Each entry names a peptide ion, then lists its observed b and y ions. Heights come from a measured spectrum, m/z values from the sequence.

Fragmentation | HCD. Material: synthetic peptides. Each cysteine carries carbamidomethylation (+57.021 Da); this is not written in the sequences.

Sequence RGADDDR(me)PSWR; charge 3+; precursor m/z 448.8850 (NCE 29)
175.119=5 = y1
273.145=4 = y4++
358.204=28 = y5++
400.194=9 = b4
400.686=4 = b7++
415.717=84 = y6++
448.230=8 = y3
449.212=100 = b8++
473.230=10 = y7++
492.728=4 = b9++
515.221=41 = b5
545.283=13 = y4
585.768=3 = b10++
594.773=10 = y10++
630.248=8 = b6

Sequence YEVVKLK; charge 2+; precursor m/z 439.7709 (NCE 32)
147.113=17 = y1
260.197=30 = y2
293.113=70 = b2
293.718=2 = y5++
388.292=41 = y3
392.182=11 = b3
487.360=39 = y4
491.250=1 = b4
586.429=100 = y5
715.471=51 = y6

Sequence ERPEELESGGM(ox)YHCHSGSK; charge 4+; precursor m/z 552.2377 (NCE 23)
286.151=3 = b2
321.148=5 = b5++
377.690=11 = b6++
378.198=4 = y4
412.834=1 = y11+++
441.845=14 = y12+++
442.211=14 = b7++
484.859=3 = y13+++
485.727=6 = b8++
512.246=3 = b4
522.554=4 = y14+++
542.749=2 = b10++
590.237=7 = y10++
618.748=31 = y11++
640.933=2 = y17+++
641.289=52 = b5
662.264=100 = y12++
675.288=2 = y6
726.785=47 = y13++
754.373=27 = b6
783.327=6 = y14++
812.347=1 = y7
883.416=7 = b7

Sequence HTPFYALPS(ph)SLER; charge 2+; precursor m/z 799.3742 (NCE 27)
175.119=7 = y1
239.114=100 = b2
483.235=2 = b4
504.278=5 = y4
646.298=2 = b5
680.321=5 = y11++
717.336=3 = b6
730.845=4 = y12++
768.329=9 = y6
830.420=8 = b7
881.413=2 = y7
952.450=4 = y8
1115.513=2 = y9
1359.634=35 = y11

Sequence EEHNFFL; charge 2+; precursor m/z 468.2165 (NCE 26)
132.102=96 = y1
279.170=24 = y2
396.151=11 = b3
510.194=36 = b4
657.263=100 = b5
804.331=73 = b6

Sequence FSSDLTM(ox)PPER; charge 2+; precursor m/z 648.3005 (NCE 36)
175.119=17 = y1
235.108=24 = b2
304.162=1 = y2
322.140=1 = b3
323.155=1 = y5++
401.214=7 = y3
437.167=8 = b4
498.267=100 = y4
645.302=24 = y5
746.350=44 = y6
859.434=14 = y7
974.461=11 = y8
1061.493=18 = y9
1148.525=9 = y10

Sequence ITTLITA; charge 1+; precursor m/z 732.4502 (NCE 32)
191.103=16 = y2
215.139=84 = b2
316.187=100 = b3
429.271=90 = b4